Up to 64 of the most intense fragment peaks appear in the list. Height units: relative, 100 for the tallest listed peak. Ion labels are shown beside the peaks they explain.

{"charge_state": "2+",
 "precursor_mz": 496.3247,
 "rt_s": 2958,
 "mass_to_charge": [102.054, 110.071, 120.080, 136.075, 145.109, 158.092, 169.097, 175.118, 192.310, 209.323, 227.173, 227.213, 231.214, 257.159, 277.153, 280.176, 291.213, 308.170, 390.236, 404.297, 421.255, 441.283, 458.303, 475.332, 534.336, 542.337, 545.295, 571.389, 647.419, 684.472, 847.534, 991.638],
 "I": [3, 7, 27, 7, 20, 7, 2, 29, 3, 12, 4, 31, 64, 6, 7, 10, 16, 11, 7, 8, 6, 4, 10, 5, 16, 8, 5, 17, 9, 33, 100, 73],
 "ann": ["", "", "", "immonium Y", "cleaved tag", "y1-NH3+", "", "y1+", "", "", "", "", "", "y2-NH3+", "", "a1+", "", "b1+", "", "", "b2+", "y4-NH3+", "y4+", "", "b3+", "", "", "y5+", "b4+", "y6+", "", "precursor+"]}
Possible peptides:
1) [iTRAQ4plex]-YLLLAVR (0.95)
Elemental formula: C45[13C]3H82N11[15N]O10
Calculated mass: 990.6348 Da
Precursor mass error: +0.1 ppm
Intensity explained: 45%
Cleavages seen: 5 of 6
Neutral mass: 990.635 Da
Residues the ladder does not order: A5-V6

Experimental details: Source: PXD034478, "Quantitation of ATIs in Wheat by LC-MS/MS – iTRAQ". The study's record names Triticum aestivum and Triticum turgidum subsp. durum. Sample details: material: wholemeal flour (grain); extract: total extractable protein (50% 1-propanol, Tris-HCl, DTT), tryptic peptides; itraq mix: control cultivar (114, 116) and ATI-silenced line (115, 117). The digesting enzyme was trypsin. The peptides were measured on Q Exactive HF.